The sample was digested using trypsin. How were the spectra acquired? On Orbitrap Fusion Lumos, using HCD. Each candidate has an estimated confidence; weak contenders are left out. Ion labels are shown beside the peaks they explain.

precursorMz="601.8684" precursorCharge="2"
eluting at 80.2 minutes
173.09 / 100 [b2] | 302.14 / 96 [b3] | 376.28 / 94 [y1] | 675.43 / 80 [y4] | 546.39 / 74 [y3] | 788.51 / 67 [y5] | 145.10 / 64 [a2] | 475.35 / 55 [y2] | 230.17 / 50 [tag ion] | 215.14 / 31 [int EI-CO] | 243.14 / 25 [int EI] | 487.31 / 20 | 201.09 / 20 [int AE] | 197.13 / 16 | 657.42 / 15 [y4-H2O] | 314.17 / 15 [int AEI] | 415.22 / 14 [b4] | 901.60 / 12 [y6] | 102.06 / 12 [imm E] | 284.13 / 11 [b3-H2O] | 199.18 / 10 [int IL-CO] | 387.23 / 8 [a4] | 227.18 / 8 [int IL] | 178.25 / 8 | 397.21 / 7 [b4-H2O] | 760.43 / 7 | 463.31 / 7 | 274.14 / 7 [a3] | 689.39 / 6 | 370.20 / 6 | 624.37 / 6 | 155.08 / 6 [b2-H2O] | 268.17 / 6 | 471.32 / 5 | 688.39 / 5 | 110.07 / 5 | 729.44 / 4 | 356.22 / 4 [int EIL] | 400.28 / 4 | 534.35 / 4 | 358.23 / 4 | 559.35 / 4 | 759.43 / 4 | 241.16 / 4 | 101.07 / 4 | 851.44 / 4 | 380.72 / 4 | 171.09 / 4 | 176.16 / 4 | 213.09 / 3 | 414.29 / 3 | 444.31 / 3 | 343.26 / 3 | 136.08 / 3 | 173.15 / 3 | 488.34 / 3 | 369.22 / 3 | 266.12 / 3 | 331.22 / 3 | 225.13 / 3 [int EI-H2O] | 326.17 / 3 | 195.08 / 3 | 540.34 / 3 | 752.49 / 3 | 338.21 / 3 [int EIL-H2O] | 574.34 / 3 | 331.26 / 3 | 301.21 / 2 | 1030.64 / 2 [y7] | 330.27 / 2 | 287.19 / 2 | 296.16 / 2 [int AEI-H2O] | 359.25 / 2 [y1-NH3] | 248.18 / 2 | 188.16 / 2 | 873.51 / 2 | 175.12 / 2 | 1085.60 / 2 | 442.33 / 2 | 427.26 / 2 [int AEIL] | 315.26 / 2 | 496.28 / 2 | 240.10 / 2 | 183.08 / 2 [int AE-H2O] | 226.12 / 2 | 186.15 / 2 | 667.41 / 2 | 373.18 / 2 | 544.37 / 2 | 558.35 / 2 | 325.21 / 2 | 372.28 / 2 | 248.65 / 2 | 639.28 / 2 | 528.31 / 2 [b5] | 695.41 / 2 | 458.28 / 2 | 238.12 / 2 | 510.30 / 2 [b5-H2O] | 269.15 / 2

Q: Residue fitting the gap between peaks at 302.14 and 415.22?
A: Difference 113.08, in line with leucine or isoleucine (L/I) (residue mass 113.08).

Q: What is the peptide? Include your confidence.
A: TAEILEAVK(+229.16)
Chance of being right: 0.99

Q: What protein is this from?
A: Large ribosomal subunit protein bL12 (rplL, B8G1V3), residues 4 to 12.

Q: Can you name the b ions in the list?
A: b2, b3, b4 and b5.

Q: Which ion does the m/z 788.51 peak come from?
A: m/z 788.51 is identified as y5, representing the last 5 residues (LEAVK), charge 1+.